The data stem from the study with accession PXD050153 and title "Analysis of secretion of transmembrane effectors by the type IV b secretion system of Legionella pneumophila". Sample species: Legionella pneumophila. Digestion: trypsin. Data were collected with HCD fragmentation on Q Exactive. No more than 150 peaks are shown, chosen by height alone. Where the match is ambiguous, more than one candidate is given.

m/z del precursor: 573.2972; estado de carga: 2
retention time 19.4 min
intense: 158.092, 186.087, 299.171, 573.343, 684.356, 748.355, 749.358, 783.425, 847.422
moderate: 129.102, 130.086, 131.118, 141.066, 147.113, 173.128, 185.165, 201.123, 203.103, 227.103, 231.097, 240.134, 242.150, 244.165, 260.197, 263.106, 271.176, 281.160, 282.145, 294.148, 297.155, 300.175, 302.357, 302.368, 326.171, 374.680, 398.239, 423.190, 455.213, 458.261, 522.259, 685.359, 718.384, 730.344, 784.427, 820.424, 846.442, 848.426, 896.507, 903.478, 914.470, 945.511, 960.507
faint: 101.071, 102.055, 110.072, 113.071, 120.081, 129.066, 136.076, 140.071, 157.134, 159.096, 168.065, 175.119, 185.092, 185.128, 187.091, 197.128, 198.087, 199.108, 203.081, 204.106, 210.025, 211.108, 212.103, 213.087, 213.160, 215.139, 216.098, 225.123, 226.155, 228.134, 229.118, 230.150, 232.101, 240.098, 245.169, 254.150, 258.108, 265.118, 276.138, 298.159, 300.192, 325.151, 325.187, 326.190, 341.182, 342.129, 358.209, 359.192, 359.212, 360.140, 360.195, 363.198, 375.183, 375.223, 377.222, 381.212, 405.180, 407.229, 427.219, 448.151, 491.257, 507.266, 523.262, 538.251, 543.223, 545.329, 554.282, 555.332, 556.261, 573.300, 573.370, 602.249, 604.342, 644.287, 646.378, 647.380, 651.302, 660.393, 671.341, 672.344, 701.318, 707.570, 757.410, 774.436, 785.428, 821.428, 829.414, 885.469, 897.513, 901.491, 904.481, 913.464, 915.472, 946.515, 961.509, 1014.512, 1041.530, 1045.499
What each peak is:
immonium E	102.055
y1-H2O	129.102
y1-NH3	130.086
y1	147.113
int AI-CO	157.134
a2	158.092
a2 13C	159.096
int AI	185.128
int IV-CO	185.165
b2	186.087
b2 13C	187.091
int VP	197.128
int PE-CO	199.108
int EV-CO	201.123
int EV-H2O	211.108
int IV	213.160
int PE	227.103
int EV	229.118
y2-CH4SO	230.150
a3	271.176
y2-H2O	276.138
b3-H2O	281.160
b3-NH3	282.145
y2	294.148
b3	299.171
b3 13C	300.175
int VPE	326.171
y3-CH4SO	359.192
y3-CH4SO 13C	360.195
y6²⁺	374.680
y6²⁺ 13C	375.183
b4-NH3	381.212
b4	398.239
y3-H2O	405.180
y3	423.190
int PEVE	455.213
y4-CH4SO	458.261
y9-H2O²⁺	507.266
y4	522.259
y4 13C	523.262
prec²⁺	573.300
int PEVEM[Oxidation]	602.249
y5	651.302
y6-CH4SO	684.356
y6-CH4SO 13C	685.359
y6-H2O	730.344
y6	748.355
y6 13C	749.358
y7-CH4SO	783.425
y7-CH4SO 13C	784.427
y7-CH4SO 13C2	785.428
y7-H2O	829.414
y7	847.422
y7 13C	848.426
y8-CH4SO	896.507
y8-CH4SO 13C	897.513
y8	960.507
y8 13C	961.509
y9-NH3	1014.512
Top hit: NAIVPEVEM[Oxidation]K
Estimated confidence: 99%
Molecular formula: C49H84N12O17S
Monoisotopic mass: 1144.5798 Da
Explained intensity: 63%
Backbone bonds with an ion: 8 of 9
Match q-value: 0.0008
Observed mass: 1144.580 Da
Residues whose order the peaks leave open: N1-A2